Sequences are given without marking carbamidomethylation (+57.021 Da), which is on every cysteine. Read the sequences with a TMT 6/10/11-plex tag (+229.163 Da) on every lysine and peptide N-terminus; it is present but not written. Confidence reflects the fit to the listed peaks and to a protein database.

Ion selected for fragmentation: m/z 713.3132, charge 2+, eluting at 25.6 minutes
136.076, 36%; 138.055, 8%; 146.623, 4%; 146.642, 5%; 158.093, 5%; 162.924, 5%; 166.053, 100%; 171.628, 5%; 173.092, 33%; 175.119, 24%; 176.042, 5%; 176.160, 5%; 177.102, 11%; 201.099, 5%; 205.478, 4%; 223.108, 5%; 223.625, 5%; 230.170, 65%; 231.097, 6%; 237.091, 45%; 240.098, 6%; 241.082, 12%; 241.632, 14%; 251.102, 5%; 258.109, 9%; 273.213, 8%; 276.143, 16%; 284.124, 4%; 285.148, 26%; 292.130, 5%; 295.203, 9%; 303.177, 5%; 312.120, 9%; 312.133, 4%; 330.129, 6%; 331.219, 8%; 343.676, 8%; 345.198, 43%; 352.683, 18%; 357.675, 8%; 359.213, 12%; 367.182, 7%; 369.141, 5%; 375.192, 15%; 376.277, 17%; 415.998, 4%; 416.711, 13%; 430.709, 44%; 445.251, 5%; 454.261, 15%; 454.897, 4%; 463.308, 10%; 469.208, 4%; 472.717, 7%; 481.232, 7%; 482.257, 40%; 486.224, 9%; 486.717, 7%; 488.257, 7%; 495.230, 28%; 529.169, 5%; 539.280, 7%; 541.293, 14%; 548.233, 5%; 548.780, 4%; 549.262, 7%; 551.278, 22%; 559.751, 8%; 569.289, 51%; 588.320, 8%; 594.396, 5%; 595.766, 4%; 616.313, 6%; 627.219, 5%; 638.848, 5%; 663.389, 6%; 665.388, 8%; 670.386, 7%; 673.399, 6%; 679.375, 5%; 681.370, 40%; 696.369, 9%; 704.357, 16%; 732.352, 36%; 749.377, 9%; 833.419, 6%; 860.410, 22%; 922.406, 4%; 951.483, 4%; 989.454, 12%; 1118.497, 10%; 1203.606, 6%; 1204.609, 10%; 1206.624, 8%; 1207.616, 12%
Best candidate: DHSYQEEAAM(ox), probability 99%
Modified residues: oxidation on M10
Error: +2.6 ppm
Intensity explained: 56%
Cleavages seen: 9 of 9
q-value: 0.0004
Organism: Mus musculus
Measured neutral mass: 1424.612 Da
Specificity: one end was not made by the enzyme
Identified fragments: 166.053: y1 +M(ox); 237.091: y2 +A; 345.198: b1 +D; 482.257: b2 +H; 569.289: b3 +S; 732.352: b4 +Y; 860.410: b5 +Q; 430.709: b5(2+); 989.454: b6 +E; 495.230: b6(2+); 1118.497: b7 +E; 559.751: b7(2+); 173.092: y2-CH4SO; 551.278: b3-H2O; 486.224: b6-H2O(2+); 486.717: b6-NH3(2+); 454.261: a2; 541.293: a3; 704.357: a4; 223.108: internal SY-CO; 240.098: internal QE-H2O; 251.102: internal SY; 258.109: internal QE; 292.130: internal YQ; 312.120: internal EEA-H2O; 330.129: internal EEA; 136.076: Imm-Y; 230.170: whole tag

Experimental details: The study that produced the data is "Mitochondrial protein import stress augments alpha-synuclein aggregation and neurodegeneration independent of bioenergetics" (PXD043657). Sample origin: Mus musculus. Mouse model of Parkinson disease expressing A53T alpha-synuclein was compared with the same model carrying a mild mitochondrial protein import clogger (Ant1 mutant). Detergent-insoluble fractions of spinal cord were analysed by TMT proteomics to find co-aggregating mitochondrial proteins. Sample conditions: material: spinal cord, Triton X-100 insoluble fraction; extract: 0.5% Triton X-100 insoluble fraction. Proteolysis: trypsin. Analysis was carried out on Orbitrap Fusion Lumos.